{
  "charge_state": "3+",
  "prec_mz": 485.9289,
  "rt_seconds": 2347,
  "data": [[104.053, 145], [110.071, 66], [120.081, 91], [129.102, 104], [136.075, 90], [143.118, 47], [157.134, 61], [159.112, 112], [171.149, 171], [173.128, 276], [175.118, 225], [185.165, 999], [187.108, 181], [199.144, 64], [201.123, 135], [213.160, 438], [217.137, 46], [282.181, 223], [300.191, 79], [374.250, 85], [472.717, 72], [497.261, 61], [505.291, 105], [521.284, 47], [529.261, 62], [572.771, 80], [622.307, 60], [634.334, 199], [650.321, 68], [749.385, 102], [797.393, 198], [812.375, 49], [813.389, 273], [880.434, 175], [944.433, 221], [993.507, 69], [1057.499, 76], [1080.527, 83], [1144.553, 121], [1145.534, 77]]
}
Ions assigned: 185.17 a2 | 213.16 b2 | 173.13 int. SL-CO | 175.12 y1 | 282.18 int. VSL-H2O | 944.43 y7 | 634.33 y5 | 797.39 y6 | 187.11 int. VS | 880.43 y7-CH4SO | 171.15 int. VV-CO | 104.05 immonium M | 201.12 int. SL | 1144.55 y9 | 159.11 int. VS-CO | 505.29 y4 | 136.08 immonium Y | 374.25 y3 | 572.77 y9 2+ | 300.19 int. VSL | 1057.50 y8 | 472.72 y7 2+ | 199.14 int. VV | 529.26 y8 2+ | 497.26 y8-CH4SO 2+ | 622.31 y10 2+
Likeliest peptide: IVVSLM[Oxidation]YEMAKR (55%); alternatively IVVSLMYEM[Oxidation]AKR (40%)
The fragments leave the site open.
Source protein: Acetyl-CoA acetyltransferase (HMP0721_1667, E6MHW2)
Taxon: Pseudoramibacter alactolyticus
Neutral mass: 1454.765 Da

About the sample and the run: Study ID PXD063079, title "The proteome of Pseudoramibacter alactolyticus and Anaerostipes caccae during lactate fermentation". Organisms in this study: Anaerostipes caccae and Pseudoramibacter alactolyticus. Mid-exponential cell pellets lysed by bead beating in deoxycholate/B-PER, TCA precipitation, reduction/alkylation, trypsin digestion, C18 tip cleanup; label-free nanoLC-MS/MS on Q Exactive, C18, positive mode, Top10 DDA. Recorded for this sample: material: cells; time: mid-exponential phase. The protein sample was treated with trypsin for digestion. Run on Q Exactive, fragmented with HCD.